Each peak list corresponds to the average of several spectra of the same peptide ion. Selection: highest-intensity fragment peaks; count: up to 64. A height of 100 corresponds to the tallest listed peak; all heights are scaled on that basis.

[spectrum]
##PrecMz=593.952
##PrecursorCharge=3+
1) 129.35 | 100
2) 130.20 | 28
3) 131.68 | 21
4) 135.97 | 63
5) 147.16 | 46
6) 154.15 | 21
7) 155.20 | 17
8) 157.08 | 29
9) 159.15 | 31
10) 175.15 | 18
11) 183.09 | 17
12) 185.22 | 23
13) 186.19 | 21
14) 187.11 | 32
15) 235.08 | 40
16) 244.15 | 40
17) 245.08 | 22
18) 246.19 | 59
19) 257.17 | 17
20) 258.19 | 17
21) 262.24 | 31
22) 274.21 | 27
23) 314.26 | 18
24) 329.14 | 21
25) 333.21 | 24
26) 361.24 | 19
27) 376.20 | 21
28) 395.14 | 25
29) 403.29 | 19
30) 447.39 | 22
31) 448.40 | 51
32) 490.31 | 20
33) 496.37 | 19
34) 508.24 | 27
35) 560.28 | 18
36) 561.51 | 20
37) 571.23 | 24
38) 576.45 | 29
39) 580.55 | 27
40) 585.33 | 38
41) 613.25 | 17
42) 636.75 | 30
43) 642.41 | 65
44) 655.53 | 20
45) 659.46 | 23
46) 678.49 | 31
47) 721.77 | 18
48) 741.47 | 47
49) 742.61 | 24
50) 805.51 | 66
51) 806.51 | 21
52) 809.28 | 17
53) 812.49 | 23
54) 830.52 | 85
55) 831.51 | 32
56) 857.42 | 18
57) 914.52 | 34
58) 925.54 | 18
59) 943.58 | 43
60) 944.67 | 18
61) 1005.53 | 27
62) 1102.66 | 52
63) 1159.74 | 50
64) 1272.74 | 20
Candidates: {"LC[Carbamidomethyl]SM[Oxidation]IGPSIYGHSDVK": 0.99}
Mods: carbamidomethylation on C2 and oxidation on M4
Elemental formula: C76H122N20O25S2
Calculated mass: 1778.8331 Da
Matched intensity: 40%
Order not shown by the fragments: L1-C2, S3-M4, S8-I9, S13-V15
Fragment ions: 147.16: y1+ +K | 448.40: y4+ +SDV | 585.33: y5+ +H | 642.41: y6+ +G | 805.51: y7+ +Y | 403.29: y7++ | 1005.53: y9+ +SI | 1102.66: y10+ +P | 1159.74: y11+ +G | 580.55: y11++ | 1272.74: y12+ +I | 636.75: y12++ | 274.21: b2+ +LC[Carbamidomethyl] | 508.24: b4+ +SM[Oxidation] | 678.49: b6+ +IG | 490.31: b4-H2O+ | 333.21: a3+ | 246.19: y2+ or a2+ | 361.24: y3+ or b3+ | 135.97: imm(Y) | 806.51: y7+ iso1

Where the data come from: Species: Zea mays. MS/MS fragmentation: HCD. The fragment scans are low resolution (about ±0.5 m/z).